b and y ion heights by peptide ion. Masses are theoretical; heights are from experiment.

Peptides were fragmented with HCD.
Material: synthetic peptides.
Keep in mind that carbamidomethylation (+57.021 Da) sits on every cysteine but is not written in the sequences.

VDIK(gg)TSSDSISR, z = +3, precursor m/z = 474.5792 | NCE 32
175.119 130 y1
215.103 320 b2
262.151 310 y2
328.187 40 b3
375.235 230 y3
462.267 749 y4
547.775 250 y9²⁺
570.325 30 b4
577.294 500 y5
604.318 80 y10²⁺
661.831 20 y11²⁺
664.326 500 y6
671.372 30 b5
751.358 729 y7
852.406 999 y8
1094.544 110 y9

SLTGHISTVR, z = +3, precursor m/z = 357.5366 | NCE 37
175.119 470 y1
201.123 110 b2
274.187 60 y2
302.171 20 b3
356.709 200 y6²⁺
375.235 110 y3
385.219 60 y7²⁺
435.743 20 y8²⁺
462.267 999 y4
575.351 959 y5
712.410 50 y6
769.432 50 y7

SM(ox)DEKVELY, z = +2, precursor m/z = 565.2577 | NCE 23
182.081 929 y1
235.075 230 b2
295.165 390 y2
350.102 50 b3
418.179 140 b7²⁺
424.208 50 y3
474.721 509 b8²⁺
479.144 80 b4
521.742 50 y8²⁺
523.276 20 y4
607.239 30 b5
651.371 50 y5
706.308 130 b6
780.414 70 y6
835.350 679 b7
895.441 480 y7
948.434 999 b8

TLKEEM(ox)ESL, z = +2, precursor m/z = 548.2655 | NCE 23
132.102 360 y1
215.139 519 b2
219.134 739 y2
343.234 60 b3
348.177 90 y3
374.681 70 b6²⁺
439.202 410 b7²⁺
472.277 70 b4
482.718 999 b8²⁺
495.212 110 y4
601.319 190 b5
748.355 270 b6
753.297 90 y6
877.397 749 b7
881.392 949 y7
964.429 549 b8
994.476 60 y8

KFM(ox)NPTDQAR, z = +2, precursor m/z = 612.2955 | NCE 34
175.119 160 y1
246.156 60 y2
276.171 170 b2
344.175 50 y6²⁺
374.215 519 y3
401.196 20 y7²⁺
423.206 140 b3
425.692 10 b7²⁺
474.714 40 y8²⁺
489.242 70 y4
537.249 70 b4
548.248 80 y9²⁺
590.289 110 y5
687.342 999 y6
801.385 460 y7
850.376 100 b7
948.420 240 y8
1095.489 190 y9

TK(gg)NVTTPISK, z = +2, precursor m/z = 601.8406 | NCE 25
147.113 60 y1
234.145 200 y2
344.193 370 b2
347.229 20 y3
444.282 450 y4
458.236 140 b3
545.329 210 y5
551.317 160 y9²⁺
557.304 180 b4
646.377 430 y6
658.352 70 b5
745.445 210 y7
759.400 190 b6
859.488 999 y8
969.536 100 b8
1056.568 50 b9
1101.626 10 y9

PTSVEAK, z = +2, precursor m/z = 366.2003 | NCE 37
147.113 669 y1
199.108 190 b2
218.150 999 y2
286.140 180 b3
347.193 290 y3
385.208 50 b4
446.261 140 y4
514.251 20 b5
533.293 210 y5
634.341 230 y6

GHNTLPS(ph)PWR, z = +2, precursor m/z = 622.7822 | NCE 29
175.119 290 y1
195.088 999 b2
309.131 170 b3
410.178 340 b4
458.251 450 y3
523.262 450 b5
594.271 110 y9²⁺
722.302 470 y5
835.386 130 y6
936.434 130 y7
1050.477 400 y8